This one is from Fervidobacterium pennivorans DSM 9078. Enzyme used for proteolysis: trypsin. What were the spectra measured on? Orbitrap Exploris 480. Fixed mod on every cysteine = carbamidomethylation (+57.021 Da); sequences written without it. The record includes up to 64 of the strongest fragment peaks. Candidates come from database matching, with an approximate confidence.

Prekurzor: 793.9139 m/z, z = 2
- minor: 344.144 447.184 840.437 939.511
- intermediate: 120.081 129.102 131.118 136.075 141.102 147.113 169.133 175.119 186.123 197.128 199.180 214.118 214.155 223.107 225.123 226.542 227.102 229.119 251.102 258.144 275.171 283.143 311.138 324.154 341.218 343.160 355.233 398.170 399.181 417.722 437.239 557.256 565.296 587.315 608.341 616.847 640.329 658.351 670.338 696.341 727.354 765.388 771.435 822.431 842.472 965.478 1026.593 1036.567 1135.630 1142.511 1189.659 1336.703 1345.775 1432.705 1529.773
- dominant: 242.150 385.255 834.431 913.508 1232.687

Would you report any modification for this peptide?
Nope.

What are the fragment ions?
175.119: y1 +R | 385.255: y3 +PI | 587.315: y5 +SD | 658.351: y6 +A | 771.435: y7 +L | 842.472: y8 +A | 913.508: y9 +A | 1026.593: y10 +L | 1189.659: y11 +Y | 251.102: b2 +SY | 398.170: b3 +F | 223.107: a2 | 120.081: Imm-F | 136.075: Imm-Y

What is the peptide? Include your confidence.
SYFYLAALASDPIR [99%]
Another precursor seems to contribute: IQIPVSDIQSIVFK (2+, m/z 793.96): 147.113: y1 | 242.150: b2 | 355.233: b3 | 1036.567: y9 | 1135.630: y10 | 1232.687: y11 | 1345.775: y12